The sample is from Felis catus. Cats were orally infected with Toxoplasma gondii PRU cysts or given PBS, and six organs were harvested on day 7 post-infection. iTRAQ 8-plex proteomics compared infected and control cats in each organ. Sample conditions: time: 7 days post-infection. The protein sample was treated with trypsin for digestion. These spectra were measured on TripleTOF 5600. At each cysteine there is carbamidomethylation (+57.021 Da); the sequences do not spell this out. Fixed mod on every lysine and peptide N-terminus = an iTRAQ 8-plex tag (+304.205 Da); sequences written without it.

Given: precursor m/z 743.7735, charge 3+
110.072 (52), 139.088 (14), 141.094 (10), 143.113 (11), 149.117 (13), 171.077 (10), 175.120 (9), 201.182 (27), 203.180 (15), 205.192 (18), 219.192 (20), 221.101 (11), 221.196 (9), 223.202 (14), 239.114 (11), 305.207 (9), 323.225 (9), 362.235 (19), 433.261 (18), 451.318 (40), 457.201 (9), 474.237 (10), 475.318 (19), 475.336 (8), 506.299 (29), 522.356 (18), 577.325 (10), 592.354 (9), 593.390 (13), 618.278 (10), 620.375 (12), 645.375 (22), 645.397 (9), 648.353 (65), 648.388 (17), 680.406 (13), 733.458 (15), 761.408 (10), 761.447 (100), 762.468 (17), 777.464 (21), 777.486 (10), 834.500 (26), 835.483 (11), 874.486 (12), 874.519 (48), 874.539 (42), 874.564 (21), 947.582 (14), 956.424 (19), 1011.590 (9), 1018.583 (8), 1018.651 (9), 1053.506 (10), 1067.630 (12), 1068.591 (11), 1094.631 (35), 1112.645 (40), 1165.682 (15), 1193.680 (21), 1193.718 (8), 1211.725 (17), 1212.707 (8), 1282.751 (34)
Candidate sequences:
#1 QSGAIIHTVALGPSAAK, 99%
PTMs: only the fixed ones
Elemental formula: C85[13C]14H169N27[15N]2O28
Monoisotopic mass: 2228.3102 Da
Precursor error: -5.2 ppm
Matched intensity: 40%
Bonds covered: 11 of 16
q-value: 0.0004
Organism: Felis catus
Neutral mass: 2228.299 Da
Peak annotations:
m/z 110.072: imm(H)
m/z 239.114: internal-HT
m/z 451.318: y1
m/z 506.299: b7++
m/z 522.356: y2
m/z 577.325: b3
m/z 593.390: y3
m/z 761.447: b5
m/z 777.486: y5
m/z 834.500: y6
m/z 874.539: b6
m/z 947.582: y7
m/z 1011.590: b7
m/z 1094.631: b8-H2O
m/z 1112.645: b8
m/z 1282.751: b10